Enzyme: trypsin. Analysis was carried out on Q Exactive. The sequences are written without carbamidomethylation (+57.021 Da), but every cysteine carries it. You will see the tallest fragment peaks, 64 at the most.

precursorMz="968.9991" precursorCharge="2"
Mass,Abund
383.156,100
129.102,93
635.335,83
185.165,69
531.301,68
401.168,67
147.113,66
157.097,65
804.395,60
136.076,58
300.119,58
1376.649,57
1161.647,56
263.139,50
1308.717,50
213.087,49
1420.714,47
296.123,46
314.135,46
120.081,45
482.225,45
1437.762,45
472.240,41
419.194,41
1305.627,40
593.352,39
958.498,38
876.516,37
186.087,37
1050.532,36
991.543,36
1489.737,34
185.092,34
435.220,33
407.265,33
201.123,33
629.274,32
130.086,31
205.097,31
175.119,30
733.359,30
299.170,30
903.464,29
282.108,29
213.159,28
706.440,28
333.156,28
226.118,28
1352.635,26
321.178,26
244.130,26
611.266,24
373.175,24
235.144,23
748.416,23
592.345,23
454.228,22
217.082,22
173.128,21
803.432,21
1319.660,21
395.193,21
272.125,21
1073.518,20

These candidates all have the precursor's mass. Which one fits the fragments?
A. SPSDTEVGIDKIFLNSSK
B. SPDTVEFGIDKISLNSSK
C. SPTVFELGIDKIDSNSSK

B, which is SPDTVEFGIDKISLNSSK.

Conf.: almost certain
Peaks accounted for: {"147.113": "y(1)", "321.178": "y(3)", "435.220": "y(4)", "635.335": "y(6)", "748.416": "y(7)", "876.516": "y(8)", "991.543": "y(9)", "1161.647": "y(11)", "1308.717": "y(12)", "1437.762": "y(13)", "185.092": "b(2)", "300.119": "b(3)", "401.168": "b(4)", "629.274": "b(6)", "129.102": "y(1)-H2O", "130.086": "y(1)-NH3", "282.108": "b(3)-H2O", "383.156": "b(4)-H2O", "482.225": "b(5)-H2O", "611.266": "b(6)-H2O", "157.097": "a(2)", "272.125": "a(3)", "373.175": "a(4)", "173.128": "internal TV-CO", "201.123": "internal TV", "205.097": "internal FG", "213.087": "internal PD", "217.082": "internal DT", "244.130": "internal DK", "296.123": "internal PDT-H2O", "314.135": "internal PDT", "120.081": "immonium F"}